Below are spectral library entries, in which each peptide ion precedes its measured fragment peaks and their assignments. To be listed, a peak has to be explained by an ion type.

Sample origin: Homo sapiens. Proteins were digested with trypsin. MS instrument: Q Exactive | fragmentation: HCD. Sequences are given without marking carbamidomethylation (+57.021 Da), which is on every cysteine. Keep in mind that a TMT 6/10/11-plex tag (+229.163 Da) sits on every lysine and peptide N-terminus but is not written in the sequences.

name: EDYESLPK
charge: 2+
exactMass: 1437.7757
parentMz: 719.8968
ms2:
- {mz: 136.076, I: 5, ion: "Y immonium"}
- {mz: 230.171, I: 78, ion: "cleaved tag"}
- {mz: 331.218, I: 9, ion: "a1"}
- {mz: 359.213, I: 15, ion: "b1"}
- {mz: 376.277, I: 18, ion: "y1"}
- {mz: 473.329, I: 100, ion: "y2"}
- {mz: 474.241, I: 50, ion: "b2"}
- {mz: 586.414, I: 7, ion: "y3"}
- {mz: 609.308, I: 4, ion: "a3"}
- {mz: 637.304, I: 12, ion: "b3"}
- {mz: 673.447, I: 12, ion: "y4"}
- {mz: 710.893, I: 5, ion: "p-H2O 2+"}
- {mz: 738.351, I: 9, ion: "a4"}
- {mz: 766.347, I: 29, ion: "b4"}
- {mz: 802.490, I: 6, ion: "y5"}
- {mz: 825.382, I: 10, ion: "a5"}
- {mz: 835.367, I: 13, ion: "b5-H2O"}
- {mz: 853.379, I: 43, ion: "b5"}
- {mz: 948.453, I: 11, ion: "b6-H2O"}
- {mz: 965.557, I: 11, ion: "y6"}
- {mz: 1080.580, I: 6, ion: "y7"}
Estimated probability: 99%

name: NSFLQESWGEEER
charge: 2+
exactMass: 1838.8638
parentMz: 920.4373
ms2:
- {mz: 102.055, I: 15, ion: "E immonium"}
- {mz: 120.081, I: 70, ion: "F immonium"}
- {mz: 175.119, I: 56, ion: "y1"}
- {mz: 230.171, I: 100, ion: "cleaved tag"}
- {mz: 304.162, I: 24, ion: "y2"}
- {mz: 344.215, I: 21, ion: "b1"}
- {mz: 431.251, I: 14, ion: "b2"}
- {mz: 578.317, I: 18, ion: "b3"}
- {mz: 691.402, I: 15, ion: "b4"}
- {mz: 819.451, I: 16, ion: "b5"}
- {mz: 892.380, I: 17, ion: "y7"}
- {mz: 911.933, I: 17, ion: "p-NH3 2+"}
- {mz: 1262.571, I: 19, ion: "y10"}
Estimated probability: 99%

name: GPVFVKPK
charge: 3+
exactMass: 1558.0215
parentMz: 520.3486
ms2:
- {mz: 120.081, I: 11, ion: "F immonium"}
- {mz: 230.170, I: 100, ion: "cleaved tag"}
- {mz: 287.194, I: 9, ion: "b1"}
- {mz: 376.276, I: 53, ion: "y1"}
- {mz: 473.329, I: 81, ion: "y2"}
- {mz: 530.353, I: 49, ion: "y5-NH3 2+"}
- {mz: 543.857, I: 10, ion: "b6 2+"}
- {mz: 630.378, I: 10, ion: "b4"}
- {mz: 701.458, I: 29, ion: "internal FVKP"}
Estimated probability: 98%